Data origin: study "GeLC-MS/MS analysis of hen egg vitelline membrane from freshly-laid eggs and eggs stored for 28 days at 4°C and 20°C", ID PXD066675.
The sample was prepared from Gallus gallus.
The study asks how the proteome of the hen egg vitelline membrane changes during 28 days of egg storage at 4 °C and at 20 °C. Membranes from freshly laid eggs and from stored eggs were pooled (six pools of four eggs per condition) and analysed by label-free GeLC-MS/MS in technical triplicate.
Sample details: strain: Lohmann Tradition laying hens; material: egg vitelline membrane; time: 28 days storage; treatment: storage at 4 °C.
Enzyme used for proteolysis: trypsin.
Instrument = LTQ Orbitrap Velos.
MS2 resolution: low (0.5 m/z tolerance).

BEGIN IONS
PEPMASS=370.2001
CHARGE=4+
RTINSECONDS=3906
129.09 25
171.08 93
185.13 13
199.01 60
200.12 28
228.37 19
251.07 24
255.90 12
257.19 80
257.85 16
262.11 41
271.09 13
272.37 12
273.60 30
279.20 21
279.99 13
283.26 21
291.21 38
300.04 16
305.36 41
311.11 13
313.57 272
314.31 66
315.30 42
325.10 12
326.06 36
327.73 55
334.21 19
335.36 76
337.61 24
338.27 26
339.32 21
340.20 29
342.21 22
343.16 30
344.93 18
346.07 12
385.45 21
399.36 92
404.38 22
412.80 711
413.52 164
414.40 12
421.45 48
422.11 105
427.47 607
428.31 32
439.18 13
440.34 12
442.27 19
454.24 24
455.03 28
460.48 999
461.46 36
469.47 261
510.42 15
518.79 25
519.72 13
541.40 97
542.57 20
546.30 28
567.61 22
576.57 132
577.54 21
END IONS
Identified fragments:
mz,ion
460.48,y(11)³⁺ or y(7)-H2O²⁺
412.80,y(6)²⁺
427.47,y(10)³⁺
313.57,y(7)³⁺
469.47,y(7)²⁺
576.57,y(9)²⁺
541.40,b(5)
171.08,a(2)
399.36,y(3)
262.11,y(2)
546.30,y(4)
542.57,b(5) iso1
Assignment: VVKDVLDYFHSR
Reliability: 99%
Competing matches: none
Modified residues: none
Molecular formula: C68H104N18O19
Theoretical neutral mass: 1476.7725 Da
Precursor mass error: -0.8 ppm
Explained intensity: 68%
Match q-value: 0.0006
Observed mass: 1476.771 Da
Order not fixed by the main ion series: D4-V5, D7-Y8, S11-R12